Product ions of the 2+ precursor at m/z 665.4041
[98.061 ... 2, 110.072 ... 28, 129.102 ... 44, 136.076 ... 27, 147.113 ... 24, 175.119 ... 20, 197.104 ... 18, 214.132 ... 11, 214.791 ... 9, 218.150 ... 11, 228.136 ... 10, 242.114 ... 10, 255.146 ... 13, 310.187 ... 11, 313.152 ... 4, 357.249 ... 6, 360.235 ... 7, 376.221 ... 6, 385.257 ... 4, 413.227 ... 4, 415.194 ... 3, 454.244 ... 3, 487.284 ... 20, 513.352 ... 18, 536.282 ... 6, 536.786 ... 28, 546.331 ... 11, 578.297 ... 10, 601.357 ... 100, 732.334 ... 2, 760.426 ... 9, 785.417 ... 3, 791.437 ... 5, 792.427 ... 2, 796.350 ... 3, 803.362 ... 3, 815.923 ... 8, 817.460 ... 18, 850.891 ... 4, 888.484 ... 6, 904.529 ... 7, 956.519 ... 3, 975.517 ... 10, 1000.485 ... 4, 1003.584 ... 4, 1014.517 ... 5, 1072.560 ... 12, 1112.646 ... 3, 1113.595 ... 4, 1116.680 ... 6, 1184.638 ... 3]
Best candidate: GRLVLYDRPLK
Conf.: 0.99
Modified residues: none | Chemical formula: C61H104N18O15 | Mass error: +0.6 ppm | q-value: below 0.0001 | Species: Mus musculus | Neutral mass: 1328.794 Da | Order not shown by the fragments: G1-R2, L3-V4, Y6-D7, P9-L10
Labelled peaks:
  129.10 y1-H2O
  136.08 immonium Y
  147.11 y1
  197.10 b2-NH3
  214.13 b2
  310.19 b3-NH3
  357.25 y3
  376.22 int VLY
  487.28 b8++
  513.35 y4
  791.44 y6
  817.46 b7
  904.53 y7
  1116.68 y9

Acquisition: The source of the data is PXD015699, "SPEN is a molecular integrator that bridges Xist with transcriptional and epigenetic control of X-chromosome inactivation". This sample is of Mus musculus origin. The sample: material: nuclear extract; extract: GFP-trap immunoprecipitate. Enzymatic digestion was performed using trypsin. The instrument was Q Exactive HF-X, and the fragmentation method was HCD.